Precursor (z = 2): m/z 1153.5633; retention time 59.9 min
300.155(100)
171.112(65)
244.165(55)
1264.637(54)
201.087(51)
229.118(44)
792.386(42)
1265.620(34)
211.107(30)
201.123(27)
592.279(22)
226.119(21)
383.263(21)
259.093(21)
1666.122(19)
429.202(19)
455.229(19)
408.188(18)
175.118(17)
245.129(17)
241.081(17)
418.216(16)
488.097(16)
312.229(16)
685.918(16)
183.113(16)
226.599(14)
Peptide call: VAEVEESGIQPFVESLSSC[Propionamide]PK (confidence 0.40)
Neutral mass: 2305.112 Da
Fragment ions:
300.155(100) "b3"
171.112(65) "b2"
244.165(55) "y2"
1264.637(54) "y11"
201.087(51) "internal AE"
229.118(44) "internal EV"
792.386(42) "y7"
1265.620(34) "?"
211.107(30) "internal EV-18"
201.123(27) "internal SL"
592.279(22) "y5"
226.119(21) "internal QP"
383.263(21) "?"
259.093(21) "internal EE"
1666.122(19) "?"
429.202(19) "?"
455.229(19) "?"
408.188(18) "?"
175.118(17) "?"
245.129(17) "internal PF"
241.081(17) "internal EE-18"
418.216(16) "y3"
488.097(16) "?"
312.229(16) "?"
685.918(16) "?"
183.113(16) "internal SL-18"
226.599(14) "?"

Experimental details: For digestion, trypsin was used. Precursors were fragmented using HCD.